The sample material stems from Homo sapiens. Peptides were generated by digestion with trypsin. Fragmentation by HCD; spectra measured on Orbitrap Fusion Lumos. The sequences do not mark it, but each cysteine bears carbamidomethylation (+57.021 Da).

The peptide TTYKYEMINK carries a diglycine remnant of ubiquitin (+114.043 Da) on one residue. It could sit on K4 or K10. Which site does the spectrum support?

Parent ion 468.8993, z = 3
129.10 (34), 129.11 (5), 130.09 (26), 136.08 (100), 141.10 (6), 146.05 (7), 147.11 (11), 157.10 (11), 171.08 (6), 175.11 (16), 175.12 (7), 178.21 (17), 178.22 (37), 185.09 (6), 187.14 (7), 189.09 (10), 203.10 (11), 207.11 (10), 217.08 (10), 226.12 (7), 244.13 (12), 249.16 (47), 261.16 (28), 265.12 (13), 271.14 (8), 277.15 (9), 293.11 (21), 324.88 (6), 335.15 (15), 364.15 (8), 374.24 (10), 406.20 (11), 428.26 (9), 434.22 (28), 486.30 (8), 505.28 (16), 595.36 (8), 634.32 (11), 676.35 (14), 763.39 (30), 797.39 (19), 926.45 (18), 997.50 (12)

The modification must be on K4, not on K10, to fit y1 at 147.11, y4 at 505.28 and y6 at 797.39. The peptide is TTYK[+114.0429]YEMINK; the site is K4.

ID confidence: firm, 99%
Labelled peaks:
m/z 136.08: Y immonium
m/z 129.10: y1-H2O
m/z 261.16: y2
m/z 130.09: y1-NH3
m/z 797.39: y6
m/z 505.28: y4
m/z 175.11: a2
m/z 244.13: y2-NH3
m/z 203.10: b2
m/z 147.11: y1
m/z 634.32: y5
m/z 374.24: y3
m/z 185.09: b2-H2O